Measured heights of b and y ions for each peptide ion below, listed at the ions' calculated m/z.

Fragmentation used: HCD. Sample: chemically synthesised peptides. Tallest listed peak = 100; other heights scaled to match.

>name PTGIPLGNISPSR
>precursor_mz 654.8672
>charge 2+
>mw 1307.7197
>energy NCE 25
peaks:
- {199.11, 5} <b2+>
- {256.13, 13} <b3+>
- {359.20, 2} <y3+>
- {369.21, 41} <b4+>
- {446.24, 3} <y4+>
- {466.27, 1} <b5+>
- {470.76, 10} <y9++>
- {579.35, 2} <b6+>
- {673.36, 1} <y6+>
- {730.38, 4} <y7+>
- {843.47, 2} <y8+>
- {863.50, 1} <b9+>
- {940.52, 100} <y9+>
- {1110.63, 7} <y11+>
- {1211.67, 2} <y12+>

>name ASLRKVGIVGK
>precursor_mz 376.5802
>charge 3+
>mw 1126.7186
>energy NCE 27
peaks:
- {147.11, 14} <y1+>
- {159.08, 9} <b2+>
- {204.13, 31} <y2+>
- {286.69, 3} <y6++>
- {303.20, 29} <y3+>
- {328.22, 26} <b6++>
- {356.73, 2} <b7++>
- {416.29, 6} <y4+>
- {428.79, 11} <y8++>
- {462.80, 4} <b9++>
- {473.31, 47} <y5+>
- {485.33, 54} <y9++>
- {491.31, 5} <b10++>
- {528.85, 100} <y10++>
- {556.36, 29} <b5+>
- {572.38, 6} <y6+>
- {655.42, 5} <b6+>
- {700.47, 2} <y7+>
- {712.45, 5} <b7+>
- {825.53, 6} <b8+>

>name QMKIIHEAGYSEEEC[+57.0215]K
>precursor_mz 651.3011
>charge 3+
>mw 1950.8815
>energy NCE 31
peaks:
- {147.11, 18} <y1+>
- {251.15, 4} <b4++>
- {260.11, 3} <b2+>
- {307.14, 74} <y2+>
- {376.22, 4} <b6++>
- {436.19, 20} <y3+>
- {440.74, 4} <b7++>
- {501.29, 3} <b4+>
- {565.23, 25} <y4+>
- {669.77, 31} <y11++>
- {694.27, 26} <y5+>
- {726.31, 15} <y12++>
- {781.30, 76} <y6+>
- {782.85, 14} <y13++>
- {846.90, 32} <y14++>
- {912.42, 10} <y15++>
- {944.37, 31} <y7+>
- {1001.39, 100} <y8+>
- {1072.43, 86} <y9+>
- {1201.47, 36} <y10+>

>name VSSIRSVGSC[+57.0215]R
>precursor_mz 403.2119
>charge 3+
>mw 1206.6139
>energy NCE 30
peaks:
- {175.12, 3} <y1+>
- {187.11, 3} <b2+>
- {411.21, 1} <y7++>
- {467.75, 3} <y8++>
- {479.20, 5} <y4+>
- {511.26, 40} <y9++>
- {554.78, 100} <y10++>
- {578.27, 2} <y5+>
- {630.36, 1} <b6+>
- {665.30, 5} <y6+>

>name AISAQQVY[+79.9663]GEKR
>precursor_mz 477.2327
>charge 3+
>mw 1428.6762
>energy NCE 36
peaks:
- {175.12, 71} <y1+>
- {185.13, 38} <b2+>
- {272.16, 3} <b3+>
- {303.21, 38} <y2+>
- {366.66, 15} <y5++>
- {416.19, 22} <y6++>
- {432.26, 8} <y3+>
- {480.22, 9} <y7++>
- {489.28, 51} <y4+>
- {579.77, 9} <y9++>
- {623.28, 14} <y10++>
- {732.31, 100} <y5+>
- {831.38, 84} <y6+>
- {941.41, 16} <b8+>
- {959.43, 4} <y7+>

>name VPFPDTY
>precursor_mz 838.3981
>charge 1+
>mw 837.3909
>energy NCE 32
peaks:
- {182.08, 4} <y1+>
- {197.13, 35} <b2+>
- {283.13, 25} <y2+>
- {344.20, 13} <b3+>
- {398.16, 5} <y3+>
- {441.25, 2} <b4+>
- {495.21, 100} <y4+>
- {556.28, 8} <b5+>
- {642.28, 21} <y5+>
- {657.32, 3} <b6+>
- {739.33, 18} <y6+>

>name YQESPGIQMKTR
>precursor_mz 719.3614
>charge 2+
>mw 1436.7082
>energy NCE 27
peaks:
- {175.12, 3} <y1+>
- {276.17, 7} <y2+>
- {292.13, 64} <b2+>
- {404.26, 4} <y3+>
- {421.17, 25} <b3+>
- {465.76, 17} <y8++>
- {508.20, 15} <b4+>
- {509.28, 16} <y9++>
- {535.30, 3} <y4+>
- {573.80, 20} <y10++>
- {637.83, 9} <y11++>
- {663.36, 17} <y5+>
- {833.47, 9} <y7+>
- {930.52, 100} <y8+>
- {1017.55, 53} <y9+>
- {1146.59, 69} <y10+>

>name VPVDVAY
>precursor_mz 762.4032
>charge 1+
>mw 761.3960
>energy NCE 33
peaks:
- {182.08, 3} <y1+>
- {197.13, 34} <b2+>
- {253.12, 7} <y2+>
- {296.20, 8} <b3+>
- {411.22, 100} <b4+>
- {510.29, 19} <b5+>
- {581.33, 9} <b6+>
- {663.33, 9} <y6+>

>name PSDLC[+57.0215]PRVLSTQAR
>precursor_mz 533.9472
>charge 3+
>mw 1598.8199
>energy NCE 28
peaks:
- {175.12, 1} <y1+>
- {185.09, 7} <b2+>
- {300.12, 5} <b3+>
- {514.30, 9} <y9++>
- {519.77, 1} <b9++>
- {562.29, 2} <y5+>
- {594.32, 10} <y10++>
- {650.86, 20} <y11++>
- {708.37, 43} <y12++>
- {751.89, 100} <y13++>

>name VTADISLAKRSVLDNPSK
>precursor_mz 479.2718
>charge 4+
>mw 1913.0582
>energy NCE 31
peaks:
- {147.11, 6} <y1+>
- {201.12, 27} <b2+>
- {234.14, 3} <y2+>
- {272.16, 1} <b3+>
- {331.20, 14} <y3+>
- {387.19, 4} <b4+>
- {443.26, 1} <y12+++>
- {445.24, 21} <y4+>
- {472.27, 7} <y13+++>
- {500.27, 1} <b5+>
- {508.28, 3} <y9++>
- {509.97, 18} <y14+++>
- {548.31, 16} <y15+++>
- {560.27, 3} <y5+>
- {571.99, 42} <y16+++>
- {572.33, 45} <y10++>
- {605.67, 32} <y17+++>
- {607.85, 23} <y11++>
- {664.39, 23} <y12++>
- {673.35, 5} <y6+>
- {707.90, 100} <y13++>
- {764.45, 34} <y14++>
- {821.96, 72} <y15++>
- {857.48, 11} <y16++>
- {859.45, 2} <y8+>
- {884.48, 2} <b17++>

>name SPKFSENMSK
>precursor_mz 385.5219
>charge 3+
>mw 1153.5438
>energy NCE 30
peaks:
- {147.11, 81} <y1+>
- {157.10, 33} <b3++>
- {185.09, 21} <b2+>
- {234.14, 100} <y2+>
- {313.19, 18} <b3+>
- {365.19, 67} <y3+>
- {460.26, 31} <b4+>
- {479.23, 57} <y4+>
- {485.74, 24} <y8++>
- {534.26, 9} <y9++>
- {547.29, 34} <b5+>
- {608.27, 7} <y5+>
- {676.33, 22} <b6+>
- {695.30, 31} <y6+>
- {842.37, 40} <y7+>

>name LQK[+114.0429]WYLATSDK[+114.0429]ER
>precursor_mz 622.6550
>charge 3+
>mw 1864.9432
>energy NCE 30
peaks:
- {175.12, 12} <y1+>
- {242.15, 25} <b2+>
- {273.65, 2} <y3++>
- {304.16, 9} <y2+>
- {331.17, 1} <y4++>
- {374.68, 10} <y5++>
- {417.22, 5} <b5++>
- {425.21, 22} <y6++>
- {473.76, 7} <b6++>
- {484.29, 14} <b3+>
- {509.28, 4} <b7++>
- {517.27, 3} <y8++>
- {546.30, 26} <y3+>
- {559.80, 1} <b8++>
- {661.33, 39} <y4+>
- {670.37, 9} <b4+>
- {748.36, 90} <y5+>
- {812.91, 10} <y11++>
- {833.43, 33} <b5+>
- {846.42, 5} <b12++>
- {849.41, 100} <y6+>
- {876.94, 3} <y12++>
- {920.44, 86} <y7+>
- {946.51, 12} <b6+>
- {1017.55, 8} <b7+>
- {1033.53, 19} <y8+>
- {1196.59, 7} <y9+>
- {1382.67, 1} <y10+>

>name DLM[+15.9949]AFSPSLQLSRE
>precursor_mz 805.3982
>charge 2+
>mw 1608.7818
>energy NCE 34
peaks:
- {148.06, 2} <y1+>
- {229.12, 14} <b2+>
- {304.16, 4} <y2+>
- {376.15, 57} <b3+>
- {391.19, 10} <y3+>
- {447.19, 25} <b4+>
- {465.26, 4} <y8++>
- {504.28, 12} <y4+>
- {594.26, 5} <b5+>
- {632.34, 10} <y5+>
- {681.29, 2} <b6+>
- {745.42, 5} <y6+>
- {832.45, 8} <y7+>
- {929.51, 100} <y8+>
- {1016.54, 95} <y9+>
- {1163.61, 43} <y10+>
- {1234.64, 29} <y11+>
- {1381.68, 1} <y12+>

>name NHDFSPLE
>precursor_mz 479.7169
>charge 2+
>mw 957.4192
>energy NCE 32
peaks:
- {148.06, 58} <y1+>
- {252.11, 27} <b2+>
- {261.14, 8} <y2+>
- {301.12, 3} <b5++>
- {349.65, 7} <b6++>
- {358.20, 9} <y3+>
- {367.14, 20} <b3+>
- {514.20, 18} <b4+>
- {601.24, 100} <b5+>
- {698.29, 5} <b6+>
- {811.37, 8} <b7+>